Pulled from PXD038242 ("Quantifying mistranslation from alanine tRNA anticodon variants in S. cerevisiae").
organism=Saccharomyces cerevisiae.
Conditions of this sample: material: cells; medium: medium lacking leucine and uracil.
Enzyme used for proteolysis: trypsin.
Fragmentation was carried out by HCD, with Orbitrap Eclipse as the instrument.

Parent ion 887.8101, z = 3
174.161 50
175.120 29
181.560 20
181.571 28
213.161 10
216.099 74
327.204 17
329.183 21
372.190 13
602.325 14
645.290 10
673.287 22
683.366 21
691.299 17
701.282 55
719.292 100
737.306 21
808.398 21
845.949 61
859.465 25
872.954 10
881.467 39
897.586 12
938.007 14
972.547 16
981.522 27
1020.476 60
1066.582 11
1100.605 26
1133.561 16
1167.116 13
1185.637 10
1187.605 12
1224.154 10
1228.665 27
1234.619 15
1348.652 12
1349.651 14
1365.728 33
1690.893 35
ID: SQLSNK[+42.0106]SLAPEVHQQISK[+42.0106]QLADR
Confidence in the match: 0.90
Modifications: acetylation on K6 and acetylation on K18; Chemical formula: C113H189N35O39; Error: +7.6 ppm; Backbone bonds with an ion: 14 of 22; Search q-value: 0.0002; Source protein: Acetyl-CoA carboxylase (ACC1, Q00955); Residues: 2056-2078; Species: Saccharomyces cerevisiae; Stretches of unproven order: S1-Q2, S4-N5, P10-V12, S17-K18, Q19-D22
Assigned peaks:
  175.120 y1
  216.099 b2
  329.183 b3
  372.190 int. SNK[+42.0106]
  602.325 y5
  683.366 y11++
  845.949 y14++
  859.465 y7
  872.954 y15-NH3++
  881.467 y15++
  938.007 y16++
  972.547 y8
  981.522 y17++
  1066.582 y18++
  1100.605 y9
  1167.116 y20++
  1228.665 y10
  1365.728 y11
  1690.893 y14